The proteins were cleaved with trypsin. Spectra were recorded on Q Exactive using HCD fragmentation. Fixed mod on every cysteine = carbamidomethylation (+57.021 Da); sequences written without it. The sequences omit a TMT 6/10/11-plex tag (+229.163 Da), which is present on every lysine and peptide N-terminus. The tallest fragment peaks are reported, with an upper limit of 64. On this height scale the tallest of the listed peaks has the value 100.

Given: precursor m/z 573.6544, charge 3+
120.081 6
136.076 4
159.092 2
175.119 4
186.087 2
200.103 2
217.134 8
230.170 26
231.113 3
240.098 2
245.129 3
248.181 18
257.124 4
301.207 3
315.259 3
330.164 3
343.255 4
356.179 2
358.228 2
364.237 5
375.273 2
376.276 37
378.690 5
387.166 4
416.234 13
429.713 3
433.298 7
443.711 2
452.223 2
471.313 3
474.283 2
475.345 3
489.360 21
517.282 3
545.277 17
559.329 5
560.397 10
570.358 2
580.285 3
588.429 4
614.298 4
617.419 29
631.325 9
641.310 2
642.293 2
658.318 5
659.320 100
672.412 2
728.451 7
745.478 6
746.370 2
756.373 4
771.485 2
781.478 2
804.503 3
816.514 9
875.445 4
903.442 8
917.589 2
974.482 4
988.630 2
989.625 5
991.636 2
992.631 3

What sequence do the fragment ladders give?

The neutral mass of the precursor (m/z 573.6544, 3+) is 1717.941 Da.

y ions, from the C-terminus, starting at water plus a proton (19.018):
y1 376.276: +357.258 = K(+229.16)
y2 489.360: +113.084 = L/I
y3 560.397: +71.037 = A
y4 617.419: +57.022 = G
y5 745.478: +128.059 = Q
y6 816.514: +71.036 = A
From the last y ion to the whole peptide (MH+): 902.43 = an unread stretch

For the b series, read from the N-terminus and start from a proton (1.007):
b1 301.207: +300.200 = A with the terminal +229.16
b2 416.234: +115.027 = D
b3 545.277: +129.043 = E
b4 659.320: +114.043 = N
b5 756.373: +97.053 = P
b6 903.442: +147.069 = F
b7 974.482: +71.040 = A

Matched to ADENPFAQGALK, 1717.940 Da calc. The ladders do not distinguish L from I.

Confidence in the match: 0.99
Peaks accounted for: imm(F) = 120.081, int. QG = 186.087, int. AQ = 200.103, int. PF-CO = 217.134, whole tag = 230.170, int. PF = 245.129, int. AQG = 257.124, b1 = 301.207, y1 = 376.276, b2 = 416.234, y2 = 489.360, a3 = 517.282, b3 = 545.277, y3 = 560.397, y4 = 617.419, a4 = 631.325, b4-H2O = 641.310, b4-NH3 = 642.293, b4 = 659.320, y5-NH3 = 728.451, y5 = 745.478, b5 = 756.373, y6 = 816.514, a6 = 875.445, b6 = 903.442, b7 = 974.482